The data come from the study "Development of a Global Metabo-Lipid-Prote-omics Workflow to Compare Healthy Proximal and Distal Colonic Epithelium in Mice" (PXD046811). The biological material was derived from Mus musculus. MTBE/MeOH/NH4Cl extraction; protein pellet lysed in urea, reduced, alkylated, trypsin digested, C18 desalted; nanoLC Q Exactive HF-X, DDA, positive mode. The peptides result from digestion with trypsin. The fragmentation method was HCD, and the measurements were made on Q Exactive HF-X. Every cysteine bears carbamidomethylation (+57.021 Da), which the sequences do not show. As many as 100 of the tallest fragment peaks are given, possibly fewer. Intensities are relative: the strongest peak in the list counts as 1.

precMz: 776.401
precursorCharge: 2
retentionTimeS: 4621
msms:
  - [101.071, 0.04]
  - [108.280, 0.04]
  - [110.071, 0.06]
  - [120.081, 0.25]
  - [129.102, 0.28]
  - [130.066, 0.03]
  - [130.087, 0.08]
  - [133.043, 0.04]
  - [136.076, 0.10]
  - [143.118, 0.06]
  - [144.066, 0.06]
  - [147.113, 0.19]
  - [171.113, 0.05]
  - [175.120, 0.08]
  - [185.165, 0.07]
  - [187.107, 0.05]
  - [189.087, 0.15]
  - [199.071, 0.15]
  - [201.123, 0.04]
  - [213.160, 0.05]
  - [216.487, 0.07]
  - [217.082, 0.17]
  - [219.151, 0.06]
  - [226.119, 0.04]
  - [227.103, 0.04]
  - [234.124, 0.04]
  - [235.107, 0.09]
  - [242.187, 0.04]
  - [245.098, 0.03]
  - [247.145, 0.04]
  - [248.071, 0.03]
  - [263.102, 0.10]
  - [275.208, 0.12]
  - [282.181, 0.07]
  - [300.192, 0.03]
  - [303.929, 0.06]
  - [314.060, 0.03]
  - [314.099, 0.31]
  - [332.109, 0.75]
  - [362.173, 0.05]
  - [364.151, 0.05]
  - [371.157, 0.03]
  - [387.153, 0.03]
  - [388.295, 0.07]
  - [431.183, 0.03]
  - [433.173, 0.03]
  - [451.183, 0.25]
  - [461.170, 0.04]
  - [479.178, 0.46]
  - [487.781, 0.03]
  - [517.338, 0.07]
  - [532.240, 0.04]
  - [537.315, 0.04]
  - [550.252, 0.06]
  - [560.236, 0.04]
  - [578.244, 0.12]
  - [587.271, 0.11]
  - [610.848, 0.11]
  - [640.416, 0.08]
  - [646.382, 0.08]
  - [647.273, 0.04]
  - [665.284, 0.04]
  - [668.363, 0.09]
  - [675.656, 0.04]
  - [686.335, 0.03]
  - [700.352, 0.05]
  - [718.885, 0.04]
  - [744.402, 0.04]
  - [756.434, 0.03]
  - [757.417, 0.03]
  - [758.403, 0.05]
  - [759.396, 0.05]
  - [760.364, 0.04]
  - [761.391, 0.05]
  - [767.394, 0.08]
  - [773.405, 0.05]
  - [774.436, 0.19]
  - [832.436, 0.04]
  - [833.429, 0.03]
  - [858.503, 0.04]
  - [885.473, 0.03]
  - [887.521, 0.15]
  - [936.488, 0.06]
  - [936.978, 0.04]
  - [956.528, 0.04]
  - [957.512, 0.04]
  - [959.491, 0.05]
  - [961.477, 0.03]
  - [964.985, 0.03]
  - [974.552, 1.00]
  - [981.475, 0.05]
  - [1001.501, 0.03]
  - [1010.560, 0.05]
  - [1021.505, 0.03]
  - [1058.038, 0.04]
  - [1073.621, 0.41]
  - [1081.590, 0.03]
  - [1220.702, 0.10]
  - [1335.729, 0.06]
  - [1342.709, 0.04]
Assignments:
ion	m/z
y(1) +K	147.11
y(2) +K	275.21
y(3) +L	388.30
y(4) +E	517.34
y(5) +E	646.38
y(6) +Q	774.44
y(7) +L	887.52
y(8) +S	974.55
y(8)++	487.78
y(9) +V	1073.62
y(9)++	537.32
y(10) +F	1220.70
y(10)++	610.85
y(11) +D	1335.73
y(11)++	668.36
y(12)++ +T	718.89
b(2) +DT	217.08
b(3) +D	332.11
b(4) +F	479.18
b(5) +V	578.24
b(6) +S	665.28
y(1)-H2O	129.10
y(1)-NH3	130.09
y(6)-H2O	756.43
y(6)-NH3	757.42
b(2)-H2O	199.07
b(3)-H2O	314.10
b(4)-H2O	461.17
b(5)-H2O	560.24
b(6)-H2O	647.27
a(2)	189.09
a(4)	451.18
a(5)	550.25
precursor-H2O++	767.39
internal VS	187.11
internal SL	201.12
internal FV-CO	219.15
internal DF-CO	235.11
internal LK	242.19
internal FV	247.15
internal DF	263.10
internal VSL-H2O	282.18
internal VSL	300.19
internal DFV	362.17
internal TDF	364.15
internal QEE	387.15
imm. Q	101.07
imm. F	120.08
Potential peptides:
- DTDFVSLQEELKK: 99%
Monoisotopic mass: 1550.7828 Da
Bond coverage: 12 of 12
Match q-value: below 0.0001
Precursor neutral mass: 1550.787 Da
Stretches of unproven order: none